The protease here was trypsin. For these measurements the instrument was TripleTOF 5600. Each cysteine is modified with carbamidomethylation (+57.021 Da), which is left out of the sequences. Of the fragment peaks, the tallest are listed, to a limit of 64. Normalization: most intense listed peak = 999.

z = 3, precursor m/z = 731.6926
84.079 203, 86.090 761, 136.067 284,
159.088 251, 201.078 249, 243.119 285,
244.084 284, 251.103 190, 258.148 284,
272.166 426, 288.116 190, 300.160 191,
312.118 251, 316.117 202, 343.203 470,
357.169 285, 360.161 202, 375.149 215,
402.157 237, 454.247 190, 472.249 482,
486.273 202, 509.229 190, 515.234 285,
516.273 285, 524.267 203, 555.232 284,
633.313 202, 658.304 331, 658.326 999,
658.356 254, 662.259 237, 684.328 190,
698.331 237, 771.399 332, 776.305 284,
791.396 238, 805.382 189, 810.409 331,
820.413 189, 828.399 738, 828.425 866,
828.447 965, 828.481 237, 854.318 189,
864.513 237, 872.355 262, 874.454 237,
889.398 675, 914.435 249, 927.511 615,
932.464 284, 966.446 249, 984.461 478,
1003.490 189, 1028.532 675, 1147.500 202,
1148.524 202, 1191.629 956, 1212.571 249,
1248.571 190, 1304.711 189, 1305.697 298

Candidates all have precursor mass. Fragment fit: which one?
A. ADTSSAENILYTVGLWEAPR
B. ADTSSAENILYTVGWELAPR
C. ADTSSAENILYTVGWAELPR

The answer is A.

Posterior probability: 0.99
Fragment ions: 272.166 [y2] | 288.116 [b3] | 343.203 [y3] | 375.149 [b4] | 402.157 [int(SAEN)] | 454.247 [y4-H2O] | 472.249 [y4] | 658.326 [y5] | 662.259 [b7] | 771.399 [y6] | 776.305 [b8] | 810.409 [y7-H2O] | 828.425 [y7] | 872.355 [b9-NH3] | 889.398 [b9] | 927.511 [y8] | 984.461 [b10-H2O] | 1028.532 [y9] | 1147.500 [b11-H2O] | 1148.524 [b11-NH3] | 1191.629 [y10] | 1248.571 [b12-H2O] | 1304.711 [y11]